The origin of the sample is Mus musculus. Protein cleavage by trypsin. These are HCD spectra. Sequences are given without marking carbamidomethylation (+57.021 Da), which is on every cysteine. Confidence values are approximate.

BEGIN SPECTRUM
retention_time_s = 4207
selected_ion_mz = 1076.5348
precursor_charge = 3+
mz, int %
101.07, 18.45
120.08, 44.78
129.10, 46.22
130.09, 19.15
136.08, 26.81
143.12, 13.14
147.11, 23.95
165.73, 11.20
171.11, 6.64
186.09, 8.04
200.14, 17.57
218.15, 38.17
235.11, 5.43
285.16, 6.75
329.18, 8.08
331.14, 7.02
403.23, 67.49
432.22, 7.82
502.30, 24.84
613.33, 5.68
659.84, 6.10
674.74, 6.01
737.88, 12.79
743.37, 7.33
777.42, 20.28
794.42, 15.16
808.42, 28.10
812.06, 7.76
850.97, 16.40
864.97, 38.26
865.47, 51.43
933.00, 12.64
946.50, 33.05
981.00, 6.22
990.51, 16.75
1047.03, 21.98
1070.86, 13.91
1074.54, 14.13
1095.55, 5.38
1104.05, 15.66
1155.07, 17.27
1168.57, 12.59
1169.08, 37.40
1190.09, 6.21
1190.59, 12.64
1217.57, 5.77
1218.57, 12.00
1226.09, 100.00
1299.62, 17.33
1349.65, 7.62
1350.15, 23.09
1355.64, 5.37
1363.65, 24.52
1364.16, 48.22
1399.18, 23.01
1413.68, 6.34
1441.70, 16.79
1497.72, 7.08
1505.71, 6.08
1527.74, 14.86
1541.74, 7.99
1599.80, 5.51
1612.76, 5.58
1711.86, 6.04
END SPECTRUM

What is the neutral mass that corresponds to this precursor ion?
3226.583 Da, from (m/z − 1.00728) × 3.

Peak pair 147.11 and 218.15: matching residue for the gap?
Measured gap 71.04 versus residue mass 71.04: a match to alanine (A).

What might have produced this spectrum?
* GICFIRTSRPENAIIYSNNEDFQVGQAK (almost certain, 99%)

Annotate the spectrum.
147.11 (y1 +K), 218.15 (y2 +A), 403.23 (y4 +GQ), 502.30 (y5 +V), 777.42 (y7 +FQ), 1612.76 (y14), 1190.59 (y21(2+)), 171.11 (b2 +GI), 331.14 (b3 +C), 808.42 (b14(2+)), 864.97 (b15(2+) +I), 946.50 (b16(2+) +Y), 1047.03 (b18(2+) +SN), 1104.05 (b19(2+) +N), 1168.57 (b20(2+) +E), 1226.09 (b21(2+) +D), 1299.62 (b22(2+) +F), 1363.65 (b23(2+) +Q), 1441.70 (b25(2+) +VG), 1505.71 (b26(2+) +Q), 129.10 (y1-H2O), 130.09 (y1-NH3), 200.14 (y2-H2O), 329.18 (y3-NH3), 613.33 (y6-NH3), 1074.54 (b9-NH3), 743.37 (b13-NH3(2+)), 981.00 (b17-H2O(2+)), 1095.55 (b19-NH3(2+)), 1217.57 (b21-NH3(2+)), 143.12 (a2), 1070.86 (precursor-NH3(3+)), 186.09 (internal-NA), 285.16 (internal-QVG), 432.22 (internal-FQVG), 101.07 (imm(Q)), 120.08 (imm(F)), 136.08 (imm(Y)), 865.47 (b15(2+)+i), 1364.16 (b23(2+)+i)

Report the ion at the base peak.
The peak at m/z 1226.09 is assigned to b21(2+), which represents the first 21 residues (GICFIRTSRPENAIIYSNNED), charge 2+.

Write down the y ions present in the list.
y1, y2, y4, y5, y7, y14 and y21.